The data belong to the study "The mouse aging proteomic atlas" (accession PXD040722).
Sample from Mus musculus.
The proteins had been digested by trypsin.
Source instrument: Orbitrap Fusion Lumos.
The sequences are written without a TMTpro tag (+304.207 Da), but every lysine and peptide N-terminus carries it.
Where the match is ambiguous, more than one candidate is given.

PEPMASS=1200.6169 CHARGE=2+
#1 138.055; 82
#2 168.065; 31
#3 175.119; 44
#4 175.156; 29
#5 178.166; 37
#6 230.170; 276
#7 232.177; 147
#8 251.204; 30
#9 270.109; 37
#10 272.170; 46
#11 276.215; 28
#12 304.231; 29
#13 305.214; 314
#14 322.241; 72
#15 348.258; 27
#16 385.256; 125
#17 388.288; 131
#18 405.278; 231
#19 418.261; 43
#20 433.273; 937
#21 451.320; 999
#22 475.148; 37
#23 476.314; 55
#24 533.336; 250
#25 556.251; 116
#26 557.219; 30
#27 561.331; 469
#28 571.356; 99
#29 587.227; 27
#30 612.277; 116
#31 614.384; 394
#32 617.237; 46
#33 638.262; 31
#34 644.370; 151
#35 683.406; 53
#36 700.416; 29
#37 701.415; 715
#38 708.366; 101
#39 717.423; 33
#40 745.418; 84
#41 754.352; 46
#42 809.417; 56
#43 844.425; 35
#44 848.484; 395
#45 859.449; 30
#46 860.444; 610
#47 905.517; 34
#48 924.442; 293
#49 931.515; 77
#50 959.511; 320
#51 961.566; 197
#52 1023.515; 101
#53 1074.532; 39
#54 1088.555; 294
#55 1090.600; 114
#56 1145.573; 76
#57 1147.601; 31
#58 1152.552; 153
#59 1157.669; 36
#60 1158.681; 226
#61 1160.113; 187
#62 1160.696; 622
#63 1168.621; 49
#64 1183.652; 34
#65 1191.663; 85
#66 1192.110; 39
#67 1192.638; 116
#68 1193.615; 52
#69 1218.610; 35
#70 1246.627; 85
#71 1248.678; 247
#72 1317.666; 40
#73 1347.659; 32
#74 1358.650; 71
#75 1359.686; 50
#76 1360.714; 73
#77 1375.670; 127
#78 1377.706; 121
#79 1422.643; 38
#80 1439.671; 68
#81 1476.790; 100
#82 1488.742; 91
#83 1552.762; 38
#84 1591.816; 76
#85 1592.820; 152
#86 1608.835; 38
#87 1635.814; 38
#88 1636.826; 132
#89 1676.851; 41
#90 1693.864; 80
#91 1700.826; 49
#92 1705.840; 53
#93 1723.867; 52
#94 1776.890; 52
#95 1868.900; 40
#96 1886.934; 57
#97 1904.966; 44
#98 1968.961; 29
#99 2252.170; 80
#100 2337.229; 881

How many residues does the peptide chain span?
It contains 15 residues.

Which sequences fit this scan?
QQM(+15.99)TDVEGTELFSYK (99%)

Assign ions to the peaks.
305.214  whole tag
405.278  a(1)
433.273  b(1)
451.320  y(1)
533.336  a(2)
561.331  b(2)
614.384  y(2)
644.370  b(3)-CH4SO
683.406  y(3)-H2O
701.415  y(3)
708.366  b(3)
745.418  b(4)-CH4SO
809.417  b(4)
848.484  y(4)
860.444  b(5)-CH4SO
924.442  b(5)
959.511  b(6)-CH4SO
961.566  y(5)
1023.515  b(6)
1088.555  b(7)-CH4SO
1145.573  b(8)-CH4SO
1152.552  b(7)
1168.621  p-CH4SO²⁺
1191.663  y(7)
1192.110  p-NH3²⁺
1246.627  b(9)-CH4SO
1248.678  y(8)
1375.670  b(10)-CH4SO
1422.643  b(10)-NH3
1439.671  b(10)
1476.790  y(10)
1488.742  b(11)-CH4SO
1552.762  b(11)
1591.816  y(11)
1635.814  b(12)-CH4SO

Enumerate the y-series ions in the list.
y1, y2, y3, y4, y5, y7, y8, y10 and y11.

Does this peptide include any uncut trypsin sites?
No, none.

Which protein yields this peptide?
Protein NDNF (Ndnf, Q8C119), residues 115 to 129.